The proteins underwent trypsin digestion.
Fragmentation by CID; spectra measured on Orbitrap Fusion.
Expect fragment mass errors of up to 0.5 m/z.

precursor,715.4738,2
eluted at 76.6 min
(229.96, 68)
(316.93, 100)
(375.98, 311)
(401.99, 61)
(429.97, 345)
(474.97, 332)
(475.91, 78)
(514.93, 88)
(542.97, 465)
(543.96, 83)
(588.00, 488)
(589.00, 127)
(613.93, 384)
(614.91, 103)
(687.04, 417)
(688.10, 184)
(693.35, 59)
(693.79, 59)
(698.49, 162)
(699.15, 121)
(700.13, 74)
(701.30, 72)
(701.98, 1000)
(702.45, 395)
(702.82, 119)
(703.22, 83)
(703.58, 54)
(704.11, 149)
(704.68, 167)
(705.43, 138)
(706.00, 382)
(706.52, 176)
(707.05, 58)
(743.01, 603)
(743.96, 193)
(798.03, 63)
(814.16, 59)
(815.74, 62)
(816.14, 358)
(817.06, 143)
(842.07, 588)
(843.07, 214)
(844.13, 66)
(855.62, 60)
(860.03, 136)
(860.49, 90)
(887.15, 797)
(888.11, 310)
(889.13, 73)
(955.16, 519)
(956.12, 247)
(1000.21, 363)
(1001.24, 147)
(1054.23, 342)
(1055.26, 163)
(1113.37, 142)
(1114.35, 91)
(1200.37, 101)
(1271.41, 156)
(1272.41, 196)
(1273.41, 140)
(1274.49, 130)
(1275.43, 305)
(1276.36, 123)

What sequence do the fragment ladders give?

The precursor ion (m/z 715.4738, charge 2+) has a neutral mass of 1428.933 Da.

y ions read from the C-terminal end; the starting point is water plus a proton (19.018):
y1 375.98: +356.96 = K(+229.16)
y2 474.97: +98.99 = V
y3 588.00: +113.03 = L/I
y4 687.04: +99.04 = V
y5 816.14: +129.10 = E
y6 887.15: +71.01 = A
y7 1000.21: +113.06 = L/I
y8 1113.37: +113.16 = L/I
Whole peptide (MH+) minus the last y ion: 316.57 = S with the terminal +229.16

b series (read from the N-terminus; start 1.007, a proton):
b1 316.93: +315.92 = S with the terminal +229.16
b2 429.97: +113.04 = L/I
b3 542.97: +113.00 = L/I
b4 613.93: +70.96 = A
b5 743.01: +129.08 = E
b6 842.07: +99.06 = V
b7 955.16: +113.09 = L/I
b8 1054.23: +99.07 = V
From the last b ion to the whole peptide (MH+, less water): 357.70 = K(+229.16)

The peptide assignment is (tmt)-SLIAEVLVK(tmt), for which the calculated mass is 1428.932 Da. The masses do not tell L from I, so that choice is not read from the ladders.

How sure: near certain, 99%
Fragment annotation:
- y6, 887.15
- b5, 743.01
- b6, 842.07
- b7, 955.16
- y3, 588.00
- b3, 542.97
- y4, 687.04
- b4, 613.93
- p-18^2+, 706.00
- y7, 1000.21
- y5, 816.14
- b2, 429.97
- b8, 1054.23
- y2, 474.97
- y1, 375.98
- y6 isotope, 888.11
- b7 isotope, 956.12
- b6 isotope, 843.07
- b5 isotope, 743.96
- y4 isotope, 688.10
- b8 isotope, 1055.26
- y7 isotope, 1001.24
- y5 isotope, 817.06
- y8, 1113.37
- y3 isotope, 589.00
- b4 isotope, 614.91
- b1, 316.93
- y8 isotope, 1114.35
- a3, 514.93
- b3 isotope, 543.96
- y2 isotope, 475.91
- y5-18, 798.03
- a2, 401.99
- a6, 814.16